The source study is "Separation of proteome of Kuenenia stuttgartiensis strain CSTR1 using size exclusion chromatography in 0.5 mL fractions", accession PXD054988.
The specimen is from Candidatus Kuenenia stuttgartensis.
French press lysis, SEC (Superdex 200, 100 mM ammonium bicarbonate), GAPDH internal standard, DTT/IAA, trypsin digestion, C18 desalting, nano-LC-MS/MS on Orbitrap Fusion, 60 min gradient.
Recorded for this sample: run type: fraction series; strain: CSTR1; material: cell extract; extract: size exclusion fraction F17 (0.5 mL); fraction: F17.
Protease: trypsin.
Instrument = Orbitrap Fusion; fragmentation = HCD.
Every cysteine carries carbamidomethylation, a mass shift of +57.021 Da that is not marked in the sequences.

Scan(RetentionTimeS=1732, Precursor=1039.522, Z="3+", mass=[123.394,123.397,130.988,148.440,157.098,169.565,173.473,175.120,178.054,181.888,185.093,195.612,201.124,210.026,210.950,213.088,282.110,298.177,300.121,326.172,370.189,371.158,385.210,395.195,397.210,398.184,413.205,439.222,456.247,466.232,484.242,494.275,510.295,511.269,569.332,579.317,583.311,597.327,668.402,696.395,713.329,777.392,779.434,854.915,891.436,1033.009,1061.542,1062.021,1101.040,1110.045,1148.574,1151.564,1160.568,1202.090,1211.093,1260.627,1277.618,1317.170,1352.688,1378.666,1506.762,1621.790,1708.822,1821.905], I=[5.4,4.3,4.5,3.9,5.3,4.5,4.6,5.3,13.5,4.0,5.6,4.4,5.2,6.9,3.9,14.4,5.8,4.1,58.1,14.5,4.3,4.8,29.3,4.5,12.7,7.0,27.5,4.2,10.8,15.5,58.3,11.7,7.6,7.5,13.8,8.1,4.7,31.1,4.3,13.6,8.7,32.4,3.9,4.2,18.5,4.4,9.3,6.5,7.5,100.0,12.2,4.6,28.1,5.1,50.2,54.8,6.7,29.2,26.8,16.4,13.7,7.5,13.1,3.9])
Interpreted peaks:
157.098	a2
175.120	y1
185.093	b2
201.124	int(VT)
213.088	int(PD)
282.110	b3-H2O
300.121	b3
326.172	int(PDI)
385.210	a4
395.195	b4-H2O
397.210	int(PDIA)
398.184	int(PGGW)
413.205	b4
456.247	a5
466.232	b5-H2O
484.242	b5
494.275	y4
510.295	int(PDIAI)
511.269	int(PGGWI)
569.332	a6
579.317	b6-H2O
597.327	b6
668.402	a7
696.395	b7
777.392	y7
779.434	b8-H2O
854.915	y16 2+
891.436	y8
1033.009	y19 2+
1061.542	y10
1101.040	y21-H2O 2+
1110.045	y21 2+
1148.574	y11
1151.564	y22-H2O 2+
1160.568	y22 2+
1202.090	y23-H2O 2+
1211.093	y23 2+
1260.627	y24 2+
1277.618	y12
1317.170	y25 2+
1352.688	y26 2+
1378.666	y13
1506.762	y14
1621.790	y15
1708.822	y16
1821.905	y17
Ranked matches:
* SPDIAIVTTPGGWISDKTESGINPGEGYVR (confidence 0.99)
Calculated monoisotopic mass: 3115.5462 Da | Intensity explained: 90% | Cleavages seen: 21 of 29 | Protein: LL-diaminopimelate aminotransferase (dapC, Q1Q3U7) | Termini: one end was not made by the enzyme | Residues whose order the peaks leave open: S1-P2, P10-G11, G12-W13, G21-I22, P24-E26, G27-V29